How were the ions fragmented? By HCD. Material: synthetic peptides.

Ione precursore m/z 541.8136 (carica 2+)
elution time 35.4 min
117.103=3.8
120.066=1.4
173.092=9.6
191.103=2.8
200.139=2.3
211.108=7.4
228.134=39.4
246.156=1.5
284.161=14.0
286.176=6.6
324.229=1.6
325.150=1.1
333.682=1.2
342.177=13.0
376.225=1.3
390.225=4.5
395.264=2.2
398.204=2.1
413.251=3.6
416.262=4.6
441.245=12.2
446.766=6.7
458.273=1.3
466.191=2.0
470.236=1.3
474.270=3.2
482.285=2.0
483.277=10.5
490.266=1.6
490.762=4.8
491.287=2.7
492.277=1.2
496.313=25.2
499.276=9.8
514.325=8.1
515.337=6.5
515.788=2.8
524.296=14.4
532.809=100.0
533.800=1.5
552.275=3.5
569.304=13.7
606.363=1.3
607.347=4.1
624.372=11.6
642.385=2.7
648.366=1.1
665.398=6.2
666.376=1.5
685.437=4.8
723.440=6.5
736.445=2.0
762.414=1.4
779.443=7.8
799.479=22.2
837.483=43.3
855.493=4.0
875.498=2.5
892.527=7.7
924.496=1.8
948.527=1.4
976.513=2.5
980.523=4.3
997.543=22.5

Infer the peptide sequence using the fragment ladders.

Precursor at m/z 541.8136 and 2+, hence neutral mass 1081.613 Da.

Take water plus a proton (19.018) as the start and read the y series from the C-terminus:
y1 120.066: +101.048 = T
y2 191.103: +71.037 = A
y? 514.325: +323.222 = a gap (residues unknown)
y? 642.385: +128.060 = Q
y? 855.493: +213.108 = possibly G + R, or N + V
Step from the last y ion to MH+: 227.13 = possibly A + R, or L/I + N, or Q + V

b series | from N-terminus | start H+ (1.007):
b2 228.134: +227.127 = possibly A + R, or L/I + N, or Q + V
b3 342.177: +114.043 = N
b4 441.245: +99.068 = V
b5 569.304: +128.059 = Q
b7 779.443: +210.139 = possibly L/I + P
b8 892.527: +113.084 = L/I
Last b -> MH+ - H2O (whole peptide): 172.08 = possibly A + T

Combined: [gap 227.127]NVQ[gap 210.139]LAT. These steps give only the mass of each gap. Mass does not tell L from I, so L stands for either.

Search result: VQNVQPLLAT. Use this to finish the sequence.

Gap 227.127 -> VQ (227.127)
Gap 210.139 -> PL (210.137)
Total: 1081.613 Da calculated, 1081.613 Da from the precursor.

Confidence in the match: 99%
Assignments: y_1 (120.066) | y_2-H2O (173.092) | y_2 (191.103) | a_2 (200.139) | b_2-NH3 (211.108) | b_2 (228.134) | y_3-H2O (286.176) | PLL internal (324.229) | b_3-NH3 (325.150) | b_3 (342.177) | PLLA internal (395.264) | a_4 (413.251) | b_4 (441.245) | QNVQ internal (470.236) | y_5-H2O (496.313) | y_5 (514.325) | precursor-H2O++ (532.809) | b_5-NH3 (552.275) | b_5 (569.304) | y_6-H2O (624.372) | y_6 (642.385) | y_7-H2O (723.440) | b_7-NH3 (762.414) | b_7 (779.443) | y_8-H2O (837.483) | y_8 (855.493) | b_8-NH3 (875.498) | b_8 (892.527)